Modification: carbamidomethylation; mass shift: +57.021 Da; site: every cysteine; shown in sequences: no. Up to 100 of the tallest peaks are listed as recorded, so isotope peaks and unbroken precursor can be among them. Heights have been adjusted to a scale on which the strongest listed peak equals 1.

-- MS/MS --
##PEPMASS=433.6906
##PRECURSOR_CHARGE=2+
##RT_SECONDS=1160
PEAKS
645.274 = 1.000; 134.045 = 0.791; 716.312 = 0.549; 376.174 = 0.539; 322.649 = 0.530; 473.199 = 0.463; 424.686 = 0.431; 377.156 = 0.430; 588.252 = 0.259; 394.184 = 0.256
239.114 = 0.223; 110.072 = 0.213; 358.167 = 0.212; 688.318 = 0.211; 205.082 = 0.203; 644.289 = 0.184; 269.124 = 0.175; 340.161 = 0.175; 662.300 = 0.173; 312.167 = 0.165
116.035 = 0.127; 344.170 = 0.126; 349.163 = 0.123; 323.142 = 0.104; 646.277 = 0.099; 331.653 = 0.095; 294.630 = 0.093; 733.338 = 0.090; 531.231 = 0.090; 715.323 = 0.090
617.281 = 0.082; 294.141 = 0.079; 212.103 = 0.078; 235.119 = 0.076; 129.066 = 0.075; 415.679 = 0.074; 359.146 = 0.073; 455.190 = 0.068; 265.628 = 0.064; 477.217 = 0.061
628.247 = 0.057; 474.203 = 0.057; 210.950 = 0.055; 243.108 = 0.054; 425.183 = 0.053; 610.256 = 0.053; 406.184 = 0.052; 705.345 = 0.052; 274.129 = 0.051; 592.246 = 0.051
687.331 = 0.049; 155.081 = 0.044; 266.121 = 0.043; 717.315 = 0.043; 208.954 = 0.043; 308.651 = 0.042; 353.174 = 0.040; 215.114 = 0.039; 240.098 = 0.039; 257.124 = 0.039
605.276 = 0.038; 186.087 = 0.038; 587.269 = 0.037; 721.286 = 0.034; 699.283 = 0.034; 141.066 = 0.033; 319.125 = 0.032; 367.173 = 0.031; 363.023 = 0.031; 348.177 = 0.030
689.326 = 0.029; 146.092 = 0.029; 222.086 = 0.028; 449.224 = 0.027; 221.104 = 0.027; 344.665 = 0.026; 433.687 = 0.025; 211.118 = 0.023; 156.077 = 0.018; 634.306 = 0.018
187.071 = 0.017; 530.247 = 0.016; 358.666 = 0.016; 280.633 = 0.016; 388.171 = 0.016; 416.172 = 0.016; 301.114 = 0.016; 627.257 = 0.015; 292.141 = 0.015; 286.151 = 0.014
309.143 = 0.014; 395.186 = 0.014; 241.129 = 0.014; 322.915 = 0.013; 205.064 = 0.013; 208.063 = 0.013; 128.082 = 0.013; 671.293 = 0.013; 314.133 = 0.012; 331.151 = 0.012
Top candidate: QQHPGGGAD
Posterior probability: 99%
Mods: none
Molecular formula: C34H51N13O14
Calculated monoisotopic mass: 865.3678 Da
Intensity explained: 83%
Backbone bonds with an ion: 6 of 8
From protein: Uronyl 2-sulfotransferase (UST, Q9Y2C2)
Position in protein: 5-13
Measured neutral mass: 865.367 Da
Fragment annotation: 110.072 = immonium H, 116.035 = y1-H2O, 129.066 = int. GA, 134.045 = y1, 155.081 = int. PG, 186.087 = int. GGA, 187.071 = y2-H2O, 205.082 = y2, 212.103 = int. PGG, 235.119 = int. HP, 239.114 = b2-H2O, 240.098 = b2-NH3, 243.108 = int. GGGA, 257.124 = b2, 265.628 = b5-H2O++, 266.121 = b5-NH3++, 269.124 = int. PGGG, 292.141 = int. HPG, 294.141 = b6-H2O++, 294.630 = b6-NH3++, 301.114 = y4-H2O, 319.125 = y4, 322.649 = b7-H2O++, 323.142 = b7-NH3++, 331.653 = b7++, 340.161 = int. PGGGA, 349.163 = int. HPGG, 358.167 = b8-H2O++, 358.666 = b8-H2O++ iso1, 367.173 = b8++, 376.174 = b3-H2O, 377.156 = b3-NH3, 394.184 = b3, 395.186 = b3 iso1, 424.686 = parent-H2O++, 455.190 = y6-H2O, 473.199 = y6, 474.203 = y6 iso1, 530.247 = b5-H2O, 531.231 = b5-NH3, 587.269 = b6-H2O, 588.252 = b6-NH3, 592.246 = y7-H2O, 605.276 = b6, 610.256 = y7, 634.306 = a7, 644.289 = b7-H2O, 645.274 = b7-NH3, 646.277 = b7-NH3 iso1, 662.300 = b7, 705.345 = a8, 715.323 = b8-H2O, 716.312 = b8-NH3, 717.315 = b8-NH3 iso1, 721.286 = y8-NH3, 733.338 = b8

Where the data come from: Source species: Homo sapiens. Dissociation method: HCD.